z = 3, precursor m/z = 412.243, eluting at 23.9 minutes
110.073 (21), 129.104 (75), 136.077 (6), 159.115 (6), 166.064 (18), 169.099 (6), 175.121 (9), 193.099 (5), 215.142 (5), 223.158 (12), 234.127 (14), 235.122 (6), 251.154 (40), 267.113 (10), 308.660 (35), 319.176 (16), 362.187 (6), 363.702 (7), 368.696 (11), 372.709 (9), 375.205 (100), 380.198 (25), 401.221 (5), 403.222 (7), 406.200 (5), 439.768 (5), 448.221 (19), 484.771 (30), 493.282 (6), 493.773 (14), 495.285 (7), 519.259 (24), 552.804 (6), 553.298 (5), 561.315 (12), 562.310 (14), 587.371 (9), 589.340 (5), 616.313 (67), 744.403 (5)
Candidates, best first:
- LNEYKGNLKR (90%)
Mods: none
Chemical formula: C54H91N17O16
Calculated mass: 1233.6830 Da
Cleavages seen: 4 of 9
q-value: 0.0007
Precursor neutral mass: 1233.707 Da
Order not shown by the fragments: N2-E3, Y4-K5, G6-K9
Explained peaks:
110.073 21 ?
129.104 75 ?
136.077 6 Imm-Y
159.115 6 ?
166.064 18 ?
169.099 6 ?
175.121 9 y1
193.099 5 ?
215.142 5 ?
223.158 12 ?
234.127 14 ?
235.122 6 ?
251.154 40 ?
267.113 10 ?
308.660 35 ?
319.176 16 ?
362.187 6 ?
363.702 7 ?
368.696 11 ?
372.709 9 ?
375.205 100 ?
380.198 25 ?
401.221 5 ?
403.222 7 ?
406.200 5 ?
439.768 5 y7^2
448.221 19 ?
484.771 30 ?
493.282 6 ?
493.773 14 ?
495.285 7 y8-H2O^2
519.259 24 ?
552.804 6 y9-NH3^2
553.298 5 ?
561.315 12 y9^2
562.310 14 ?
587.371 9 y5
589.340 5 ?
616.313 67 ?
744.403 5 ?

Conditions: Recorded for this sample: material: bacterial cells; medium: meat simulation medium; time: exponential growth phase. Protein cleavage by trypsin. The spectra come from Q Exactive HF-X, and fragmentation was by HCD.